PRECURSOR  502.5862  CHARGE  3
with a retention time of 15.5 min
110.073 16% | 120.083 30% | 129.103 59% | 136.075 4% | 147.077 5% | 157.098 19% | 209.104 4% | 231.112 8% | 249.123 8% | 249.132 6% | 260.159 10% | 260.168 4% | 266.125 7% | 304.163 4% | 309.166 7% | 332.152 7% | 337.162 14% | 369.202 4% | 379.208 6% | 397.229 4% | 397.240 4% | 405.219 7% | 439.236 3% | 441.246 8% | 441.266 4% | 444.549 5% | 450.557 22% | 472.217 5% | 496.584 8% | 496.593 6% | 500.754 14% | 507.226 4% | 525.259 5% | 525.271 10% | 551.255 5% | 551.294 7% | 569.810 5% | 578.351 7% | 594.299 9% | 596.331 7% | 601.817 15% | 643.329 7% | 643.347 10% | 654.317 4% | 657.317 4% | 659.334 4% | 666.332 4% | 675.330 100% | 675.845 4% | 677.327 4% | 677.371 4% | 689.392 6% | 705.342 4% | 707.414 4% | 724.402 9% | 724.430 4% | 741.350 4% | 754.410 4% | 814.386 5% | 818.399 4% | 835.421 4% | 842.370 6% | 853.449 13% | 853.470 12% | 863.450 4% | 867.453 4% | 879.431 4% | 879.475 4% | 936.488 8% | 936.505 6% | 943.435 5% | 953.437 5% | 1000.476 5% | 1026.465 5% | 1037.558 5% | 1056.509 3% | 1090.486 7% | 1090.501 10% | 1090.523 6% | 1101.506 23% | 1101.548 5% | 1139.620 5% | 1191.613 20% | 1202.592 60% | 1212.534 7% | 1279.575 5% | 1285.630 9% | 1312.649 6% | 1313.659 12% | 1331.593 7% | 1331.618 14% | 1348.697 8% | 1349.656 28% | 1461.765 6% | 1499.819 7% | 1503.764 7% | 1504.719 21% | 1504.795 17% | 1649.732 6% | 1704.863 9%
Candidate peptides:
1) GVFTTM[Oxidation]EKAGAHLQ (99%)
Chemical formula: C65H104N18O21S; Calculated mass: 1504.7344 Da; Mass error: +1.6 ppm; Intensity explained: 52%; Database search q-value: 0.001; Observed mass: 1504.737 Da; Residues whose order the peaks leave open: G1-V2, K8-A9, G10-H12
Assigned peaks:
110.073  Imm-H
120.083  Imm-F
129.103  a2
147.077  y1
157.098  b2
209.104  internal AH
231.112  internal FT-H2O
249.123  internal FT
260.159  y2
266.125  internal GAH
304.163  b3
337.162  internal AGAH
379.208  y3-H2O
405.219  b4
450.557  y12³⁺
496.584  parent-H2O³⁺
500.754  y9²⁺
525.271  y5
643.329  y12-CH4SO²⁺
666.332  y12-H2O²⁺
675.330  y12²⁺
724.402  y7
853.449  y8
936.488  y9-CH4SO
1000.476  y9
1101.548  y10
1202.592  y11
1331.618  y12-H2O
1349.656  y12

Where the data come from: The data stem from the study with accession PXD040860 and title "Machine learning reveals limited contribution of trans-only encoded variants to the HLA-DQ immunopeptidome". The sample is from Homo sapiens. The sample: run type: fraction series; strain: IHW09043; material: HLA-homozygous B lymphoblastoid cells; medium: RPMI with 15% fetal bovine serum and sodium pyruvate; extract: HLA-DQ-bound peptides (SPVL3 antibody affinity eluate); fraction: RP-HPLC fraction 21. Measurement was carried out with no protease digestion. Data were collected on TripleTOF 5600.